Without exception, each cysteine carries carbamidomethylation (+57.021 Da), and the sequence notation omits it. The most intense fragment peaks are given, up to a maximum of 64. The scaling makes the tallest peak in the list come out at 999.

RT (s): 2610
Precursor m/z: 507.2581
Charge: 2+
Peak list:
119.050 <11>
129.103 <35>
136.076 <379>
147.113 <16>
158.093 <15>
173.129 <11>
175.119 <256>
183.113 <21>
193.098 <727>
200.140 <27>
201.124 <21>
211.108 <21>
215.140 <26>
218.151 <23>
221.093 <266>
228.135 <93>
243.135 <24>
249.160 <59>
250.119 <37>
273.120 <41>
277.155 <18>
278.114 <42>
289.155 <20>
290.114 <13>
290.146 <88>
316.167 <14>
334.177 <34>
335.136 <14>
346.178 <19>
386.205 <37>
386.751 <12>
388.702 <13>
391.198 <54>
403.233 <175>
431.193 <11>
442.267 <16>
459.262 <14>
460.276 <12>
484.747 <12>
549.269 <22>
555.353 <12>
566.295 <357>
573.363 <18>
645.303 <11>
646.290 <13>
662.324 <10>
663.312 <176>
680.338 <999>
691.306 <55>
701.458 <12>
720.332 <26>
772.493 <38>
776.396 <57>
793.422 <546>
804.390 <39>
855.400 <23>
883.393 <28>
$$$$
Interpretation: GYINYLDR
Posterior probability: 99%
Other contenders: none found
Molecular formula: C46H68N12O14; Theoretical neutral mass: 1012.4978 Da; Mass error: +3.8 ppm; Intensity explained: 88%; Backbone bonds with an ion: 6 of 7; From protein: WD repeat-containing protein 1 (WDR1, O75083); Location: 299-306; Species: Homo sapiens; Measured neutral mass: 1012.502 Da; Residues whose order the peaks leave open: G1-Y2
Peaks accounted for: 175.119 y1, 290.146 y2, 403.233 y3, 566.295 y4, 680.338 y5, 793.422 y6, 221.093 b2, 334.177 b3, 158.093 y1-NH3, 273.120 y2-NH3, 386.205 y3-NH3, 549.269 y4-NH3, 662.324 y5-H2O, 663.312 y5-NH3, 776.396 y6-NH3, 388.702 y6-NH3^2+, 316.167 b3-H2O, 431.193 b4-NH3, 193.098 a2, 200.140 internal-IN-CO, 228.135 internal-IN, 249.160 internal-YI-CO, 250.119 internal-NY-CO, 277.155 internal-YI, 278.114 internal-NY, 391.198 internal-YIN, 136.076 Imm-Y

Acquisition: Sample from Homo sapiens. Fragmentation used: HCD.